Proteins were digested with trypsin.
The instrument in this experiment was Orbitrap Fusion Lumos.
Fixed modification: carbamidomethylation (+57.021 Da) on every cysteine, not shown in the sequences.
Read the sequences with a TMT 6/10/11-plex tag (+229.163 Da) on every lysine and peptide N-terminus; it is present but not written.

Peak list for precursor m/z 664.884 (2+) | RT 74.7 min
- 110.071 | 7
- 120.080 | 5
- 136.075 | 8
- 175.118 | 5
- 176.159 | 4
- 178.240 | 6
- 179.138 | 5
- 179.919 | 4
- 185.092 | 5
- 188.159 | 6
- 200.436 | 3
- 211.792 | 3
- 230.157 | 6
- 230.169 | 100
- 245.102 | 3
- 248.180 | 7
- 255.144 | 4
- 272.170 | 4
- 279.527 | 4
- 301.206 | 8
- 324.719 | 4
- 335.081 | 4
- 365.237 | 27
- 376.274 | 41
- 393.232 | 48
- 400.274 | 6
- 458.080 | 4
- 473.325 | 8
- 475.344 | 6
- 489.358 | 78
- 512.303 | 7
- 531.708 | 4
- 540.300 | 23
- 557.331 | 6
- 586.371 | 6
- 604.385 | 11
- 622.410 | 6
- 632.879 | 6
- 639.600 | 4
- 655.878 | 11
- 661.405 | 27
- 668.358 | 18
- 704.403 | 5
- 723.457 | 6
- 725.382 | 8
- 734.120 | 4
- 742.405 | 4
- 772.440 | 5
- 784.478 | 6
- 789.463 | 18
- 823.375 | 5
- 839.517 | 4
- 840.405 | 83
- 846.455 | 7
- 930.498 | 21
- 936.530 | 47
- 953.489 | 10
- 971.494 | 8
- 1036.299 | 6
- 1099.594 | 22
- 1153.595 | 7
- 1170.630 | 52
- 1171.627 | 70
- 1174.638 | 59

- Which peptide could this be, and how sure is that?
  YFQGDLK (99%)

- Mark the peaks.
  m/z 120.08: imm. F
m/z 136.08: imm. Y
m/z 230.17: intact tag
m/z 365.24: a1
m/z 376.27: y1
m/z 393.23: b1
m/z 489.36: y2
m/z 512.30: a2
m/z 540.30: b2
m/z 586.37: y3-18
m/z 604.39: y3
m/z 655.88: precursor-18^2
m/z 661.41: y4
m/z 668.36: b3
m/z 725.38: b4
m/z 772.44: y5-17
m/z 789.46: y5
m/z 823.38: b5-17
m/z 840.41: b5
m/z 936.53: y6
m/z 953.49: b6

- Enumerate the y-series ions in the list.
  y1, y2, y3, y4, y5 and y6.

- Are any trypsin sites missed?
  The peptide contains none.

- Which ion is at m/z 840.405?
  Peak at m/z 840.405, assigned b5: the first 5 residues (YFQGD), charge 1+.